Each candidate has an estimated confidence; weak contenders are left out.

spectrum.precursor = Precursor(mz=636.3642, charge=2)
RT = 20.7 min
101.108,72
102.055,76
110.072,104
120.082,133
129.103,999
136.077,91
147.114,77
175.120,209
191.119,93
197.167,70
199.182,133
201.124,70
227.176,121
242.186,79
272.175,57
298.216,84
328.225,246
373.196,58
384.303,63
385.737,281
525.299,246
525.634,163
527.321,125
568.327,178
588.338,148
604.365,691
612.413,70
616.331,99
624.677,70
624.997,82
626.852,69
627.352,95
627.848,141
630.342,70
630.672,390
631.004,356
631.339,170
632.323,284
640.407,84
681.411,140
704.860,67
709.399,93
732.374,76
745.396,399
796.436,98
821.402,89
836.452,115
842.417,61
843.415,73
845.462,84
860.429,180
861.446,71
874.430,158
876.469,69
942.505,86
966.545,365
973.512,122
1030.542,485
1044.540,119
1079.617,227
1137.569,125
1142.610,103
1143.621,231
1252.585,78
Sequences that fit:
  KLGLDIPM[Oxidation]NVR (confidence 0.99)
Modified residues: oxidation on M8
Elemental formula: C55H98N16O16S
Monoisotopic mass: 1270.7067 Da
Error: +5.6 ppm
Bond coverage: 7 of 10
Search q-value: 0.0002
Protein: DNA-directed RNA polymerase subunit beta (rpoB, A0A8S0VVU2)
Organism: Acididesulfobacillus acetoxydans
Precursor neutral mass: 1270.714 Da
Stretches of unproven order: P7-V10
Peaks accounted for: 604.365 [prec-CH4SO 2+]; 1030.542 [y9]; 745.396 [y6]; 966.545 [y9-CH4SO]; 632.323 [y5]; 1143.621 [y10]; 1079.617 [y10-CH4SO]; 175.120 [y1]; 860.429 [y7]; 627.848 [prec-NH3 2+]; 681.411 [y6-CH4SO]; 527.321 [b5]; 973.512 [y8]; 796.436 [y7-CH4SO]; 627.352 [prec-H2O 2+]; 640.407 [b6]; 242.186 [b2]; 843.415 [y7-NH3]; 101.108 [a1]; 612.413 [a6]; 842.417 [y7-H2O]

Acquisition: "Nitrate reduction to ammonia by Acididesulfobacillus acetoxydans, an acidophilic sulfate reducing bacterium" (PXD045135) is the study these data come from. This one is from Acididesulfobacillus acetoxydans. Recorded for this sample: strain: DSM 29876; material: cells; medium: anoxic basal medium with glycerol and yeast extract; time: mid-exponential phase; treatment: nitrate as electron acceptor (20 mM nitrate). Protein digestion was performed with trypsin. Instrument: Orbitrap Exploris 480; fragmentation: HCD.